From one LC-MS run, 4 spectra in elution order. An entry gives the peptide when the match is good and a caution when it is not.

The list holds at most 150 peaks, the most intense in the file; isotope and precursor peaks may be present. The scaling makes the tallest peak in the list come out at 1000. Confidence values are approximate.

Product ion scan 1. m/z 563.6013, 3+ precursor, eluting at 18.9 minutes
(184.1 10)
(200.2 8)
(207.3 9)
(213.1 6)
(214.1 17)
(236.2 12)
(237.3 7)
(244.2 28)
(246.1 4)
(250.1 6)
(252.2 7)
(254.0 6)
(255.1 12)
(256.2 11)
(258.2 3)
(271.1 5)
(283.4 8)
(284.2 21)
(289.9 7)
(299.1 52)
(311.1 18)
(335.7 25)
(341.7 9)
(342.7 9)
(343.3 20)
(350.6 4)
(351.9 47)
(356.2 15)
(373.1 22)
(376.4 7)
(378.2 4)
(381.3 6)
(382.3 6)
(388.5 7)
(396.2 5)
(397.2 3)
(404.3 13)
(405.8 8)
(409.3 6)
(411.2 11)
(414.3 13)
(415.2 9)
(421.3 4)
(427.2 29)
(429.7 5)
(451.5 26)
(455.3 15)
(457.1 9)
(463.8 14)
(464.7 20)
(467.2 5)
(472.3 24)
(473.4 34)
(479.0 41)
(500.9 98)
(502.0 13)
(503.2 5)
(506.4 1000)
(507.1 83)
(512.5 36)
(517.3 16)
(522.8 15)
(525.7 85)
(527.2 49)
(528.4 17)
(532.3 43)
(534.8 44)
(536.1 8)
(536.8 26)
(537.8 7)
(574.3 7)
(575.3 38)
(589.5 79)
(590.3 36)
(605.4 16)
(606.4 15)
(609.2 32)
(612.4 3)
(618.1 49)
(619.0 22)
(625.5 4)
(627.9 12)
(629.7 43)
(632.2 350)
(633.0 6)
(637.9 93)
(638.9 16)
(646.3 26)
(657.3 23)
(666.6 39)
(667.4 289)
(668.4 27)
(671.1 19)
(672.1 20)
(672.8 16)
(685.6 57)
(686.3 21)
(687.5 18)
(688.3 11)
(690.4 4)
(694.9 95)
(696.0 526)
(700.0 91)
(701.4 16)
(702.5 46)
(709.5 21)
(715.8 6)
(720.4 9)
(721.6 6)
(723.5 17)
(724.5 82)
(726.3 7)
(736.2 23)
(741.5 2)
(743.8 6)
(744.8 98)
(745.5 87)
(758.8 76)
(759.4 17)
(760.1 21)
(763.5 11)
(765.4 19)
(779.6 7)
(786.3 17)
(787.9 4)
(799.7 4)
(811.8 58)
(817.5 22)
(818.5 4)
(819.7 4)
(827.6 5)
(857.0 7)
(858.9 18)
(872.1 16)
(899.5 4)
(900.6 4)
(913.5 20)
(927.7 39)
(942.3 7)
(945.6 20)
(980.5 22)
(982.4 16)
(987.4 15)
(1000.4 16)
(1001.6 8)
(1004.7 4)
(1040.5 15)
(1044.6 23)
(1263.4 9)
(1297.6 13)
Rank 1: GDS[-18.0106]GGAFAVQDPNDKTK
Match confidence: 75%
Alternatives: GD[-18.0106]SGGAFAVQDPNDKTK 15%
The doubt is over which residue is modified.
Annotated peaks, taking the likeliest candidate: 299.1 -> b4, 351.9 -> y6^2+, 427.2 -> b6, 506.4 -> y15^3+, 632.2 -> y11^2+, 667.4 -> y12^2+, 696.0 -> y13^2+, 702.5 -> y6, 724.5 -> y14^2+, 817.5 -> y7, 818.5 -> y7 13C, 945.6 -> y8, 1044.6 -> y9

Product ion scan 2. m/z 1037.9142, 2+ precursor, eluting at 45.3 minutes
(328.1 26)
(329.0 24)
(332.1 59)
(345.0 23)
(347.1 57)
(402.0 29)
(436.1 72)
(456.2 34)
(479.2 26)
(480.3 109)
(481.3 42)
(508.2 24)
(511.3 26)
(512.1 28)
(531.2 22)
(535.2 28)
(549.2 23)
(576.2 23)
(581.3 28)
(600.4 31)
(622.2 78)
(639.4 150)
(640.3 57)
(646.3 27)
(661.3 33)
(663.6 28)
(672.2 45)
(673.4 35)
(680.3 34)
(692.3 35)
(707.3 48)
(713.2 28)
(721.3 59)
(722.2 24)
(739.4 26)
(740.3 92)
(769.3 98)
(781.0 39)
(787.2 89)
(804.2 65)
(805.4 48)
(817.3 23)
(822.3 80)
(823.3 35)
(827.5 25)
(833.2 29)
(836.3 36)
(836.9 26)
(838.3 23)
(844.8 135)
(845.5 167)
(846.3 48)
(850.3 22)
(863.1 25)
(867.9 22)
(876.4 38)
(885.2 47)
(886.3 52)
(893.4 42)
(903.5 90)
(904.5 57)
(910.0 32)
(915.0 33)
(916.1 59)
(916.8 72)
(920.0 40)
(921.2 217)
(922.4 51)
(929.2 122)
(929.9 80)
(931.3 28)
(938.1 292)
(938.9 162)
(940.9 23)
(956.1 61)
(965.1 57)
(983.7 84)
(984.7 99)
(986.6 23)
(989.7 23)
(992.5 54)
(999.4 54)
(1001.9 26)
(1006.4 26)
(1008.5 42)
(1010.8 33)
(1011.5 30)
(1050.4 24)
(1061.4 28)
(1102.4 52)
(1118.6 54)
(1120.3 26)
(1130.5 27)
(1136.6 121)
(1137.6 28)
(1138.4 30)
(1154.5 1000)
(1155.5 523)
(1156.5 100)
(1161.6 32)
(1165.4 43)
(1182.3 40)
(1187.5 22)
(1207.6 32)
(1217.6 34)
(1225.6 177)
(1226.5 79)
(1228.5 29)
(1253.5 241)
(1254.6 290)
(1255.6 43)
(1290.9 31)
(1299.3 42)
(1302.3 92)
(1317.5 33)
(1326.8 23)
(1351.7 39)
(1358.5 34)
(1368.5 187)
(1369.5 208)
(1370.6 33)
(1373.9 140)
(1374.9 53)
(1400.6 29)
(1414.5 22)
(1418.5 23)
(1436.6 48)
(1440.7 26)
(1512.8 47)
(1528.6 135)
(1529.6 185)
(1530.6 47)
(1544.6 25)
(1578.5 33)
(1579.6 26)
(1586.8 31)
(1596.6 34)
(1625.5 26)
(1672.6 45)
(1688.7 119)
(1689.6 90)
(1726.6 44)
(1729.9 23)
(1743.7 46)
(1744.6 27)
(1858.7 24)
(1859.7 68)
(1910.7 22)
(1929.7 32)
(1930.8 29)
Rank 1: SLGEC[+57.0215]C[+57.0215]DVEDST[-18.0106]TC[+57.0215]FNAK
Match confidence: 50%
Alternatives: SLGEC[+57.0215]C[+57.0215]DVEDS[-18.0106]TTC[+57.0215]FNAK 35%
The doubt is over which residue is modified.
Annotated peaks, taking the likeliest candidate: 332.1 -> y3, 479.2 -> y4, 622.2 -> y5-NH3, 639.4 -> y5, 640.3 -> y5 13C, 707.3 -> b6, 740.3 -> y6, 804.2 -> b7-H2O, 822.3 -> b7, 823.3 -> y7, 844.8 -> y14^2+, 921.2 -> b8, 922.4 -> b8 13C, 938.1 -> y16^2+, 1050.4 -> b9, 1154.5 -> y10, 1155.5 -> y10 13C, 1165.4 -> b10, 1253.5 -> y11, 1317.5 -> b12-H2O, 1368.5 -> y12, 1418.5 -> b13-H2O, 1436.6 -> b13, 1528.6 -> y13, 1578.5 -> b14-H2O, 1579.6 -> b14-H2O 13C, 1596.6 -> b14, 1688.7 -> y14, 1689.6 -> y14 13C, 1743.7 -> b15, 1744.6 -> b15 13C, 1910.7 -> b17-H2O

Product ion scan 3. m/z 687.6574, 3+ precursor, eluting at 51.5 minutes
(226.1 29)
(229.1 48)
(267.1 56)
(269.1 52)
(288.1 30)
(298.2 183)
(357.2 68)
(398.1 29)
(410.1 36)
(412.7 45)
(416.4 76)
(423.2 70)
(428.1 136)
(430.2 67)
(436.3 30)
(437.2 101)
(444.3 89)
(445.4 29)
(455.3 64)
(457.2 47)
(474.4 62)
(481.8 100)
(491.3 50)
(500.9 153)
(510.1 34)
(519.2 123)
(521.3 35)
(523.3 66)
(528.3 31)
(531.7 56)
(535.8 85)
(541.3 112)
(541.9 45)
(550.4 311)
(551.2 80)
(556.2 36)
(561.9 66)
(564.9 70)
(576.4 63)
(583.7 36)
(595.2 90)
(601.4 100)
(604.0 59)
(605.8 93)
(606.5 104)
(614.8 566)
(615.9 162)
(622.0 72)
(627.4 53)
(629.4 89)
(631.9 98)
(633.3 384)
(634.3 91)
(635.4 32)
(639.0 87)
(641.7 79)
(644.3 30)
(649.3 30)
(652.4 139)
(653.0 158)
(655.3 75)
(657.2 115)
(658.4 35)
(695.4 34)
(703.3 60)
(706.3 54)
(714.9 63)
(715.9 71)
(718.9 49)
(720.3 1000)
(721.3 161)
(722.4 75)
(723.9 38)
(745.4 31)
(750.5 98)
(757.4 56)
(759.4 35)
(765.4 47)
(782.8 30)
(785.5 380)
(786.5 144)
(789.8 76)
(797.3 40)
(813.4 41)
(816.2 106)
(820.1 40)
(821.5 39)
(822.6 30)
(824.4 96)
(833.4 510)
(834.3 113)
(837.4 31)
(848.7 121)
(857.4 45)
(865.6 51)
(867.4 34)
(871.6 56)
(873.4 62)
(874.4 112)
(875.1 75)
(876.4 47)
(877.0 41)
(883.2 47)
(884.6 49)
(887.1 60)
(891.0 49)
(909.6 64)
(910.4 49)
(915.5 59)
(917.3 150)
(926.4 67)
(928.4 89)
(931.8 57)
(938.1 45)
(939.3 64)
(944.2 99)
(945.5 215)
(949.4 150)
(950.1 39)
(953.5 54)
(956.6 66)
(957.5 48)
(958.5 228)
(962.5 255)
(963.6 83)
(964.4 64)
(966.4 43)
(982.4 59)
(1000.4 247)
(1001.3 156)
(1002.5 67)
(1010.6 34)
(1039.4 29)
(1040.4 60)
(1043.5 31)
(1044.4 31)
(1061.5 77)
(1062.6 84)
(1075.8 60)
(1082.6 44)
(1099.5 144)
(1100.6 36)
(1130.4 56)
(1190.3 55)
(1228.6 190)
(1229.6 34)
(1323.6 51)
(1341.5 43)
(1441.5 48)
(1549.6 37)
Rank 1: [+27.9949]-IHSGSFQSQVELSNDQEK
Match confidence: 60%
Alternatives: IHSGSFQS[+27.9949]QVELSNDQEK 15%; IHS[+27.9949]GSFQSQVELSNDQEK 10%; IHSGS[+27.9949]FQSQVELSNDQEK 5%
The doubt is over which residue is modified.
Annotated peaks, taking the likeliest candidate: 423.2 -> b4, 437.2 -> b8^2+, 481.8 -> y8^2+, 500.9 -> b9^2+, 519.2 -> y4, 541.3 -> b10-H2O^2+, 550.4 -> b10^2+, 595.2 -> y10^2+, 605.8 -> b11-H2O^2+, 614.8 -> b11^2+, 633.3 -> y5, 634.3 -> y5 13C, 639.0 -> y11^2+, 657.2 -> b6, 658.4 -> b6 13C, 714.9 -> b13^2+, 720.3 -> y6, 721.3 -> y6 13C, 785.5 -> b7, 786.5 -> b7 13C, 833.4 -> y7, 834.3 -> y7 13C, 848.7 -> y15^2+, 945.5 -> y8-NH3, 962.5 -> y8, 963.6 -> y8 13C, 1000.4 -> b9, 1001.3 -> b9 13C, 1061.5 -> y9, 1099.5 -> b10, 1100.6 -> b10 13C, 1228.6 -> b11, 1229.6 -> b11 13C

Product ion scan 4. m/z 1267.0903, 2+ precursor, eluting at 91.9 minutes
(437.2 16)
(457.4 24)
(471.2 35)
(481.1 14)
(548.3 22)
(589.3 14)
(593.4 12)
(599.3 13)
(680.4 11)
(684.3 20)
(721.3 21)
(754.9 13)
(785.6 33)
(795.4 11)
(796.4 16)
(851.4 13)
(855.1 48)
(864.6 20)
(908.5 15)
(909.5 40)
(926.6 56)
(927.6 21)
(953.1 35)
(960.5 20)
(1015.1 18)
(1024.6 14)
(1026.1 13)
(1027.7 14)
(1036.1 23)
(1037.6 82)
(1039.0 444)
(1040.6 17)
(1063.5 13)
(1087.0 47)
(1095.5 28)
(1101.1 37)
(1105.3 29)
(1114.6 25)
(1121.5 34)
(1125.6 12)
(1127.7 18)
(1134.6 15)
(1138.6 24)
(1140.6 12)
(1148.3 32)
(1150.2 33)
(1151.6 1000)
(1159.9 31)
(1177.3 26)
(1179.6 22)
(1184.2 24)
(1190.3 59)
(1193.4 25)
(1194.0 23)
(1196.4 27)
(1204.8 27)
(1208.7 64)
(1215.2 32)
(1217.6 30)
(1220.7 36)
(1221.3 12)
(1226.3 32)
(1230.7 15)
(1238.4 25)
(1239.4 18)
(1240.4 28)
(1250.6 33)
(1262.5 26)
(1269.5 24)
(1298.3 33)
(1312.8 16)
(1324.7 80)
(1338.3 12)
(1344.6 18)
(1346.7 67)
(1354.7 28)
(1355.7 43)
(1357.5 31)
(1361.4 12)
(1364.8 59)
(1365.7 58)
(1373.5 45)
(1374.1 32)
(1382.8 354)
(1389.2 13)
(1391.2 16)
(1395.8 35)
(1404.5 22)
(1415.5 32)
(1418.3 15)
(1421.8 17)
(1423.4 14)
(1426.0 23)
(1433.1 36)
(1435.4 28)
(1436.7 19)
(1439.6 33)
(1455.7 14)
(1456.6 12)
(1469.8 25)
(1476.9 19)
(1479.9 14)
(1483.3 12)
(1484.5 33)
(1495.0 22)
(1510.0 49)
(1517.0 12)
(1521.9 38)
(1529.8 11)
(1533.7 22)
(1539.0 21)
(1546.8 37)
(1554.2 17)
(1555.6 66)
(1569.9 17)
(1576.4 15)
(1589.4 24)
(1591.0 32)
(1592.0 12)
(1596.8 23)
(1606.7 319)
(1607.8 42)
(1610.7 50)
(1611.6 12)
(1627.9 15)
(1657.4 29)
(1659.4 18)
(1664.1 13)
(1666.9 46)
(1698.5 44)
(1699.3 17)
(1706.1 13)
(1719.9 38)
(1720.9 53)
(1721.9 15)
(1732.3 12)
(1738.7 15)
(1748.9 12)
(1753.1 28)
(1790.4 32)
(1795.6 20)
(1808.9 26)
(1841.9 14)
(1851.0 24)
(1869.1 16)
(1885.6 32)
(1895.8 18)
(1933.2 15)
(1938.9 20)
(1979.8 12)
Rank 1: TLEIPGNSDPNMIPDGD[-18.0106]FNSYVR
Match confidence: 45%
Alternatives: TLEIPGNSDPNMIPD[-18.0106]GDFNSYVR 40%
The doubt is over which residue is modified.
Annotated peaks, taking the likeliest candidate: 457.4 -> b4, 785.6 -> y6, 909.5 -> b9-H2O, 1037.6 -> y9-NH3, 1039.0 -> y19^2+, 1121.5 -> b11-NH3, 1138.6 -> b11, 1151.6 -> y10, 1269.5 -> b12, 1364.8 -> b13-H2O, 1382.8 -> b13, 1395.8 -> y12, 1606.7 -> y14, 1607.8 -> y14 13C, 1720.9 -> a17, 1808.9 -> y16

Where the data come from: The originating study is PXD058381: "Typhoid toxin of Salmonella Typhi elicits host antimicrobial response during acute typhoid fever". organism=Homo sapiens. Sample details: material: blood plasma, immunodepleted of 14 abundant proteins. The proteins had been digested by trypsin. Fragment spectra were generated by CID and measured on LTQ Orbitrap Elite. Fragments were measured at unit resolution, so match them within 0.5 m/z.